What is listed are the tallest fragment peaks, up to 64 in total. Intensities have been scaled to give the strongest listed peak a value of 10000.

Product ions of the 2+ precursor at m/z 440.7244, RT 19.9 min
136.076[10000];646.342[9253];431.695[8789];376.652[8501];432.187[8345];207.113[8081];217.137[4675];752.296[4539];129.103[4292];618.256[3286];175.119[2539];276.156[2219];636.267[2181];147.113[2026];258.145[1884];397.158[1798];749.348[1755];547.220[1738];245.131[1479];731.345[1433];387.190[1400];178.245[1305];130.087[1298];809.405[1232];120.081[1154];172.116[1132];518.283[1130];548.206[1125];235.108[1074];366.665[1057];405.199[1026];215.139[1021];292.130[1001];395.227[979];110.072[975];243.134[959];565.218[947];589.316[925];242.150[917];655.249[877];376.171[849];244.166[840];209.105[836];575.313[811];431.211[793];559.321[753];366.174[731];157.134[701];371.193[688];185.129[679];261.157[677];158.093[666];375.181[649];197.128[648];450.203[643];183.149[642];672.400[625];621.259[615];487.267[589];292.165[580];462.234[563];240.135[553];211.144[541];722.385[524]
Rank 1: AYGALEEK [high, 99%]
Mods: none; Elemental formula: C39H61N9O14; Precursor mass error: +0.5 ppm; Bonds covered: 7 of 7; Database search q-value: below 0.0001; Order taken from the database: none
Assigned peaks:
136.076[10000] = immonium Y;646.342[9253] = y6;431.695[8789] = n/a;376.652[8501] = n/a;432.187[8345] = n/a;207.113[8081] = a2;217.137[4675] = n/a;752.296[4539] = n/a;129.103[4292] = y1-H2O;618.256[3286] = n/a;175.119[2539] = n/a;276.156[2219] = y2;636.267[2181] = n/a;147.113[2026] = y1;258.145[1884] = y2-H2O;397.158[1798] = n/a;749.348[1755] = n/a;547.220[1738] = n/a;245.131[1479] = n/a;731.345[1433] = n/a;387.190[1400] = y3-H2O;178.245[1305] = n/a;130.087[1298] = y1-NH3;809.405[1232] = y7;120.081[1154] = n/a;172.116[1132] = n/a;518.283[1130] = y4;548.206[1125] = n/a;235.108[1074] = b2;366.665[1057] = n/a;405.199[1026] = y3;215.139[1021] = n/a;292.130[1001] = b3;395.227[979] = n/a;110.072[975] = n/a;243.134[959] = n/a;565.218[947] = n/a;589.316[925] = y5;242.150[917] = internal-GAL;655.249[877] = n/a;376.171[849] = n/a;244.166[840] = n/a;209.105[836] = n/a;575.313[811] = n/a;431.211[793] = n/a;559.321[753] = n/a;366.174[731] = n/a;157.134[701] = n/a;371.193[688] = internal-GALE;185.129[679] = n/a;261.157[677] = n/a;158.093[666] = n/a;375.181[649] = n/a;197.128[648] = n/a;450.203[643] = n/a;183.149[642] = n/a;672.400[625] = n/a;621.259[615] = n/a;487.267[589] = n/a;292.165[580] = n/a;462.234[563] = n/a;240.135[553] = n/a;211.144[541] = n/a;722.385[524] = n/a

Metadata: Sample species: Moorella thermoacetica ATCC 39073. Sample conditions: strain: ATCC 39073. Protease for the digest: trypsin. Fragmentation was carried out by HCD, with Orbitrap Fusion Lumos as the instrument.